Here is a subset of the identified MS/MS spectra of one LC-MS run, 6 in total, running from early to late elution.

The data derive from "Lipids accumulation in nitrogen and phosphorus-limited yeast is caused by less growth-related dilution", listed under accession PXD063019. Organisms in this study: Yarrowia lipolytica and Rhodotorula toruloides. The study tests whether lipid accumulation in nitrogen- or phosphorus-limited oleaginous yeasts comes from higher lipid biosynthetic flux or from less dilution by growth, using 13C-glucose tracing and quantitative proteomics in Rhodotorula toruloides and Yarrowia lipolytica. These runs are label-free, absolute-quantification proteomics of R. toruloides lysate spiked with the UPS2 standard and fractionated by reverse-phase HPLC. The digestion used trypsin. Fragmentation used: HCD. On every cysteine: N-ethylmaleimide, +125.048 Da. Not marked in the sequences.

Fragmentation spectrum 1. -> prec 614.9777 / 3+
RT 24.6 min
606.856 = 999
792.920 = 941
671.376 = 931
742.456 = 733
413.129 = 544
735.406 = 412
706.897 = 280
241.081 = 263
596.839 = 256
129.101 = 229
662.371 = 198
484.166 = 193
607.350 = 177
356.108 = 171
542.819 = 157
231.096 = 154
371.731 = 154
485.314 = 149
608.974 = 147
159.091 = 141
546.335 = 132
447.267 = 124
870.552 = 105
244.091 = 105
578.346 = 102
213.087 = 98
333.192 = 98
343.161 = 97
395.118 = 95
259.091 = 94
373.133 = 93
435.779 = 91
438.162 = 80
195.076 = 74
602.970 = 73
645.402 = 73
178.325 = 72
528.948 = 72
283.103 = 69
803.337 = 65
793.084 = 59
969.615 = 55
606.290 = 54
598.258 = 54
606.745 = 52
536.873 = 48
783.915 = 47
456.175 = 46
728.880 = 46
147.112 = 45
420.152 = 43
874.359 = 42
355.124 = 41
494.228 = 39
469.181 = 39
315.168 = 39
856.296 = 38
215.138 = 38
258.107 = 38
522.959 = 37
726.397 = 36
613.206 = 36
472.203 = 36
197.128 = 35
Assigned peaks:
  147.112 y1 +K
  447.267 y4 +SGR
  546.335 y5 +V
  645.402 y6 +V
  742.456 y7 +P
  371.731 y7^2
  870.552 y8 +K
  435.779 y8^2
  969.615 y9 +V
  485.314 y9^2
  578.346 y11^2 +AD
  606.856 y12^2 +G
  671.376 y13^2 +E
  706.897 y14^2 +A
  735.406 y15^2 +G
  792.920 y16^2 +D
  528.948 y16^3
  259.091 b2 +EE
  129.101 y1-H2O
  662.371 y13-H2O^2
  726.397 y15-H2O^2
  783.915 y16-H2O^2
  241.081 b2-H2O
  356.108 b3-H2O
  413.129 b4-H2O
  484.166 b5-H2O
  613.206 b6-H2O
  856.296 b9-H2O
  231.096 a2
  608.974 precursor-H2O^3
  197.128 internal PV
  244.091 internal DGA
  258.107 internal GAE
  343.161 internal GADV
  373.133 internal EDGA
Peptide: EEDGAEGADVKPVVSGRK (99%)

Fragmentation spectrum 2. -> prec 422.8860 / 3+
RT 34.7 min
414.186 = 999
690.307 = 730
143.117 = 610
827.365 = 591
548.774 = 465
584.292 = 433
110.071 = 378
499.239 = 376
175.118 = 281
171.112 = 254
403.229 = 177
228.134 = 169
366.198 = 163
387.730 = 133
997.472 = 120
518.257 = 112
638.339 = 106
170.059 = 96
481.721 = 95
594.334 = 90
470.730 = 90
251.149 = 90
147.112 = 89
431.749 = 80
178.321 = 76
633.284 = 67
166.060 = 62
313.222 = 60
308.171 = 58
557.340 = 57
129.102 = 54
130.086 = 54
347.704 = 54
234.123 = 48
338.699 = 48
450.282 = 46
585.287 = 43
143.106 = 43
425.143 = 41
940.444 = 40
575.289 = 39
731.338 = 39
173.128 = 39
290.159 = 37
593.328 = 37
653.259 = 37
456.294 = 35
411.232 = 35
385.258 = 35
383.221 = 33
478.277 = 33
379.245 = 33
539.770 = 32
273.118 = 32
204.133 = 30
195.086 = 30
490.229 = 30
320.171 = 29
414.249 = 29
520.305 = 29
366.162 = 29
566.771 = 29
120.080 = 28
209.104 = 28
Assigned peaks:
  175.118 y1 +R
  403.229 y3 +ID
  518.257 y4 +D
  633.284 y5 +D
  690.307 y6 +G
  827.365 y7 +H
  414.186 y7^2
  940.444 y8 +I
  470.730 y8^2
  997.472 y9 +G
  499.239 y9^2
  548.774 y10^2 +V
  584.292 y11^2 +A
  171.112 b2 +VA
  273.118 y2-NH3
  490.229 y9-H2O^2
  539.770 y10-H2O^2
  575.289 y11-H2O^2
  366.198 b8-H2O^2
  143.117 a2
  195.086 internal HG
  228.134 internal AVG
  251.149 internal IH
  308.171 internal GIH
  425.143 internal HGDD
  110.071 imm(H)
Peptide: VAVGIHGDDIDR (99%)

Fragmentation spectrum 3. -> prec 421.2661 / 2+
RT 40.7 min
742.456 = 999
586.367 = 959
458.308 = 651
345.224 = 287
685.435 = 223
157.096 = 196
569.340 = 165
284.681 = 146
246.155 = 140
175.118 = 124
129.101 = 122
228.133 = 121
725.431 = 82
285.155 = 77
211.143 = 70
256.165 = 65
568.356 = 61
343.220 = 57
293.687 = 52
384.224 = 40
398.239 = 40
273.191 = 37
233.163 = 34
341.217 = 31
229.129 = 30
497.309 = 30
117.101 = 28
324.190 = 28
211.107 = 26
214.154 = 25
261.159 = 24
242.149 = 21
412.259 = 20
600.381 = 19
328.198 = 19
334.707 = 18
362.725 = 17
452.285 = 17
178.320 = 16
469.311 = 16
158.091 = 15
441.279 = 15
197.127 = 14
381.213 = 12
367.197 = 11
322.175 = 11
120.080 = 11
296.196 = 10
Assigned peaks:
  175.118 y1 +R
  246.155 y2 +A
  345.224 y3 +V
  458.308 y4 +L
  586.367 y5 +Q
  293.687 y5^2
  685.435 y6 +V
  343.220 y6^2
  742.456 y7 +G
  157.096 b2 +VG
  256.165 b3 +V
  384.224 b4 +Q
  497.309 b5 +L
  158.091 y1-NH3
  229.129 y2-NH3
  328.198 y3-NH3
  441.279 y4-NH3
  569.340 y5-NH3
  334.707 y6-NH3^2
  725.431 y7-NH3
  367.197 b4-NH3
  129.101 a2
  469.311 a5
  412.259 precursor-H2O^2
  214.154 internal QL-CO
  228.133 internal VQ
  242.149 internal QL
  285.155 internal GVQ
  341.217 internal VQL
  398.239 internal GVQL
Peptide: VGVQLVAR (99%)

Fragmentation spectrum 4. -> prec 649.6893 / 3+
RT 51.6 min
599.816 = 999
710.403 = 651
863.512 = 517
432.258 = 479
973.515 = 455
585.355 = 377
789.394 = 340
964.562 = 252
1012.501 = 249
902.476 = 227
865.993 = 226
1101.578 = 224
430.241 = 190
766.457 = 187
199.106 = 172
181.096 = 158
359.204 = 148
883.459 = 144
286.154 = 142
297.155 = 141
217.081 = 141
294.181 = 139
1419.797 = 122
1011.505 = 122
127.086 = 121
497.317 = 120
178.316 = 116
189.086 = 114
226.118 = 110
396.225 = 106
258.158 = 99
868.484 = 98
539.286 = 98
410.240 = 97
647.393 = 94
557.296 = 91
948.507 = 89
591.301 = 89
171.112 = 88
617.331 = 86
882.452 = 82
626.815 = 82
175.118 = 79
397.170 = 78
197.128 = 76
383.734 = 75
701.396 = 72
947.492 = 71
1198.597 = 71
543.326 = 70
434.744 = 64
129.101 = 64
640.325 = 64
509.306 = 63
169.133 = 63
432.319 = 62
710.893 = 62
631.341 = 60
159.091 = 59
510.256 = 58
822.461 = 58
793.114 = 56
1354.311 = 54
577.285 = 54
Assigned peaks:
  497.317 y4
  766.457 y7 +PTA
  383.734 y7^2
  863.512 y8 +P
  432.258 y8^2
  964.562 y9 +T
  1419.797 y14
  710.403 y14^2
  865.993 y17^2 +PTI
  217.081 b2 +SE
  129.101 y1-H2O
  701.396 y14-H2O^2
  397.170 b4-H2O
  510.256 b5-H2O
  189.086 a2
  557.296 internal PGTSIT
Peptide: SEPTIPGTSITPPTAPPRK (90%)

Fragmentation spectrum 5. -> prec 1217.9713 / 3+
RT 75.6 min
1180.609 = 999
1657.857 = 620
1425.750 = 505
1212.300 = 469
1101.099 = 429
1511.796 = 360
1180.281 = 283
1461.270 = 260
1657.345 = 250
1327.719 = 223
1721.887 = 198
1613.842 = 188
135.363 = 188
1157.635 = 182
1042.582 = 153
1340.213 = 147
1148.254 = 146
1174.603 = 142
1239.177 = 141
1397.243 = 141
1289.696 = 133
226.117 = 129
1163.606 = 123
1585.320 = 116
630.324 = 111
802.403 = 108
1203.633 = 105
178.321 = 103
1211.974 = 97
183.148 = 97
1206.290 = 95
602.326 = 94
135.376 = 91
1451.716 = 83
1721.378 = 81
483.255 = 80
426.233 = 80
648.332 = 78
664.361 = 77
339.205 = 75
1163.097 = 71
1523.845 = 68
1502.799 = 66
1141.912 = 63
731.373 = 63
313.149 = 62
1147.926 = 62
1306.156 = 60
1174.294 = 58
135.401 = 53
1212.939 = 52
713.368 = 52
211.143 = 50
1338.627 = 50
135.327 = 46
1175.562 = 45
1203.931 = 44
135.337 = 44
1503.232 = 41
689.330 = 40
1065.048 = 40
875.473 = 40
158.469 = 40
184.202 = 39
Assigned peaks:
  648.332 y6
  1042.582 y10
  1327.719 y13 +PST
  664.361 y13^2
  1523.845 y15 +PV
  875.473 y17^2 +PE
  1101.099 y21^2
  1157.635 y22^2 +L
  1239.177 y23^2 +Y
  1289.696 y24^2 +T
  1340.213 y25^2 +T
  1397.243 y26^2 +N
  1425.750 y27^2 +G
  1461.270 y28^2 +A
  1511.796 y29^2 +T
  1585.320 y30^2 +F
  1613.842 y31^2 +G
  1657.345 y32^2 +S
  1721.378 y33^2 +Q
  1147.926 y33^3
  1180.281 y34^3 +P
  211.143 b2 +LP
  339.205 b3 +Q
  426.233 b4 +S
  483.255 b5 +G
  630.324 b6 +F
  731.373 b7 +T
  802.403 b8 +A
  1175.562 b12
  1338.627 b13 +Y
  1451.716 b14 +L
  1065.048 b20^2
  1163.097 b22^2 +PV
  1502.799 b29^2
  713.368 b7-H2O
  183.148 a2
  602.326 a6
  1211.974 precursor-H2O^3
  1212.300 precursor-NH3^3
  226.117 internal PQ
  313.149 internal PQS
  1148.254 y33^3 13C
  1163.606 b22^2 13C
  1180.609 y34^3 13C
  1657.857 y32^2 13C
  1721.887 y33^2 13C
Peptide: LPQSGFTAGNTTYLPRPTPEPVPSTPLAISPTSTR (98%)

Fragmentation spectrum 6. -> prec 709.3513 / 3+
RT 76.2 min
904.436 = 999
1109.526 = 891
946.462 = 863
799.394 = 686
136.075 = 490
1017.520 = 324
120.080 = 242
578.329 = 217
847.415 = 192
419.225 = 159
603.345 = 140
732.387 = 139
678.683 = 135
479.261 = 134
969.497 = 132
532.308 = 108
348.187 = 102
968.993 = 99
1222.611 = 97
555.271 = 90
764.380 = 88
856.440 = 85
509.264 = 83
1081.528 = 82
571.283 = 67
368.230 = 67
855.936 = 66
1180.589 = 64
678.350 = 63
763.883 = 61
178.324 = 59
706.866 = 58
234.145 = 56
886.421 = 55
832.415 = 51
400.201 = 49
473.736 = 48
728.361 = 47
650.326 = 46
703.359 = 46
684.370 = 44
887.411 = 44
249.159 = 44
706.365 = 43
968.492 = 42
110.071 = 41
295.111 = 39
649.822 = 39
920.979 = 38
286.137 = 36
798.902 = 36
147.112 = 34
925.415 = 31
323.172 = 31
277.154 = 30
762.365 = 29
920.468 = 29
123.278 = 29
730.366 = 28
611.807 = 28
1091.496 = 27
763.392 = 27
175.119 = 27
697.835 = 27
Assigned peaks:
  147.112 y1 +K
  234.145 y2 +S
  348.187 y3 +N
  419.225 y4 +A
  532.308 y5 +L
  603.345 y6 +A
  732.387 y7 +E
  847.415 y8 +D
  904.436 y9 +G
  1017.520 y10 +I
  509.264 y10^2
  1180.589 y11 +Y
  571.283 b5
  684.370 b6 +L
  799.394 b7 +D
  400.201 b7^2
  946.462 b8 +F
  473.736 b8^2
  1109.526 b9 +Y
  555.271 b9^2
  1222.611 b10 +I
  611.807 b10^2
  697.835 b12^2 +GD
  886.421 y9-H2O
  887.411 y9-NH3
  1081.528 a9
  249.159 internal YI-CO
  277.154 internal YI
  286.137 internal IGD
  120.080 imm(F)
  136.075 imm(Y)
Peptide: RGIEDLDFYIGDEALANSK (99%)